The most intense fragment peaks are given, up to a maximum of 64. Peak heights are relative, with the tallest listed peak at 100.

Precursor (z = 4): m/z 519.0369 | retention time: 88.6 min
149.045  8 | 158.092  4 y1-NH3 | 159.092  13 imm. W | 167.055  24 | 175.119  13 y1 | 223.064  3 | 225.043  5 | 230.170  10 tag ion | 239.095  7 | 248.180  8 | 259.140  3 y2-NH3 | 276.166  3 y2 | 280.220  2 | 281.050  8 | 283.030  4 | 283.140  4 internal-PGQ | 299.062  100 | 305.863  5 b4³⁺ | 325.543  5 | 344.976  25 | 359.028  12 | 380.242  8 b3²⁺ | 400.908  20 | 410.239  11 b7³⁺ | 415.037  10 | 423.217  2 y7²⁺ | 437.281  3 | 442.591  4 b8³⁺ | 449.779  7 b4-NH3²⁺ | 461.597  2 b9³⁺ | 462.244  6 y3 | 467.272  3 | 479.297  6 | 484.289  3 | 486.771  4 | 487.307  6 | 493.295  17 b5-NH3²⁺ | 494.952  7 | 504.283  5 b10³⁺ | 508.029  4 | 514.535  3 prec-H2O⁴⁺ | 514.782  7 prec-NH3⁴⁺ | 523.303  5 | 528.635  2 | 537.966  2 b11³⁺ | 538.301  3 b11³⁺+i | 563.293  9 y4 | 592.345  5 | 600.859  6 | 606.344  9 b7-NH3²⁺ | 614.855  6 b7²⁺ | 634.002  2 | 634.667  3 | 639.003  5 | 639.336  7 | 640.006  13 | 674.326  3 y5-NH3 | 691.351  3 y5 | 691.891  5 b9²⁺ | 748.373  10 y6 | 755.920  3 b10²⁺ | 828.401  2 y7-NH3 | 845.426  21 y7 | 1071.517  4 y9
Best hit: (+229.16)-K(+229.16)GDRSPEPGQTWTR [firm]
Cleavages seen: 10 of 13
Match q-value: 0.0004
Precursor neutral mass: 2072.118 Da

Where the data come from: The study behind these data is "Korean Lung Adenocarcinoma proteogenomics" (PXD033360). This one is from Homo sapiens. Sample details: material: lung tissue; clinical group: never-smoker lung adenocarcinoma without EGFR or ALK alteration; extract: tryptic peptides, high-pH reversed-phase fraction, global proteome; fraction: 22. The proteins underwent trypsin digestion. The instrument in this experiment was Q Exactive; ions were fragmented by HCD.